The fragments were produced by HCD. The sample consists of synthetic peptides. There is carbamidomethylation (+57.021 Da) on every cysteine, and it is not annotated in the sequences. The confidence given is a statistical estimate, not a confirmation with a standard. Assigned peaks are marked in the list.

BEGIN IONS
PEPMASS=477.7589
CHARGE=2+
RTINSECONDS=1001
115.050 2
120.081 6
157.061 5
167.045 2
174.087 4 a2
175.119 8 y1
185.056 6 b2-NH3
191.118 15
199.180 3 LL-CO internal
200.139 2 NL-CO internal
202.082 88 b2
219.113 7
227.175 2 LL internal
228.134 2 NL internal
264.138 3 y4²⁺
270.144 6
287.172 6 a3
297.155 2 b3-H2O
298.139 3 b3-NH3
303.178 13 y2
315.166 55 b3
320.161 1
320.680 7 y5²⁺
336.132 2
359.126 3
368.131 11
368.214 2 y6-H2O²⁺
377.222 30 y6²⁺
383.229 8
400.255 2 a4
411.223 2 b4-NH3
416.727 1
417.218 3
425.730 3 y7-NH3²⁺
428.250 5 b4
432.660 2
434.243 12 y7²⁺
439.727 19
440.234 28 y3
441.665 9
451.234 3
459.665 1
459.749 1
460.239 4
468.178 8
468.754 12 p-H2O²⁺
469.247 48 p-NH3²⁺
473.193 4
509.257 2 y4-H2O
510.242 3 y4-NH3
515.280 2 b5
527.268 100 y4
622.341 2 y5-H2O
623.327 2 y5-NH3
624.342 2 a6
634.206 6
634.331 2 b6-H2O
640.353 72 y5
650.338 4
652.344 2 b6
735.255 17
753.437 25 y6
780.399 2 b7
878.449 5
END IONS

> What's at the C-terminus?
R = arginine.

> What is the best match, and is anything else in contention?
SNLLSHQR
Confidence: 0.99